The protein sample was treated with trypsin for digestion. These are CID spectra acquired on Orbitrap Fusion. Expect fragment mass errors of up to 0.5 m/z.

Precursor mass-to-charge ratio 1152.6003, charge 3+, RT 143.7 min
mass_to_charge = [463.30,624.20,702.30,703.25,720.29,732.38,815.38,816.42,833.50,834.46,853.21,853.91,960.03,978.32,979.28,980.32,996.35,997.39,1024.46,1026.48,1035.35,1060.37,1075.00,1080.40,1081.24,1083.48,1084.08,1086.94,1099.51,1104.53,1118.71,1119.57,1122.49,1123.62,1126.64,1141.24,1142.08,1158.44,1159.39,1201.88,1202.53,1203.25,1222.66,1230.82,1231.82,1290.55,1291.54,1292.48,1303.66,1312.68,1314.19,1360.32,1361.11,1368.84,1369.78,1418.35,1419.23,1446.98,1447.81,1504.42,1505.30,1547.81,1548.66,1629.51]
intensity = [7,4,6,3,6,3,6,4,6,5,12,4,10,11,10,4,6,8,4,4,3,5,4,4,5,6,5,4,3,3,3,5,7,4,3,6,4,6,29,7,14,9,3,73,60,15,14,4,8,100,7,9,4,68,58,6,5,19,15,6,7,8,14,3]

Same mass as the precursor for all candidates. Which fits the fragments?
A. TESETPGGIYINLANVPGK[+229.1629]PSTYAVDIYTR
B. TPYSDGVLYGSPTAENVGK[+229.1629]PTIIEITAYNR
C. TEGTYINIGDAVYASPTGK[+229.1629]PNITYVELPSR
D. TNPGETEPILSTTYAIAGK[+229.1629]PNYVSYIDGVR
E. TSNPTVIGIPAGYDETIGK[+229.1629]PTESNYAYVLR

Pick B, TPYSDGVLYGSPTAENVGK[+229.1629]PTIIEITAYNR. Matched b and y ions stand at 5 for A, 21 for B, 1 for C, 4 for D and 5 for E.

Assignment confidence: 0.99
Peak assignments: 624.20: y5, 1290.55: y11, 853.21: y13^2+, 960.03: y15^2+, 1202.53: y20^2+, 1230.82: y21^2+, 1312.68: y22^2+, 1368.84: y23^2+, 1418.35: y24^2+, 1446.98: y25^2+, 1504.42: y26^2+, 1547.81: y27^2+, 1629.51: y28^2+, 720.29: b7, 833.50: b8, 996.35: b9, 1083.48: b19^2+, 1360.32: b24^2+, 997.39: y26-H2O^3+, 702.30: b7-H2O, 978.32: b9-H2O, 1122.49: b11-H2O, 703.25: b7-H2O 13C, 1123.62: b11-H2O 13C, 1291.54: y11 13C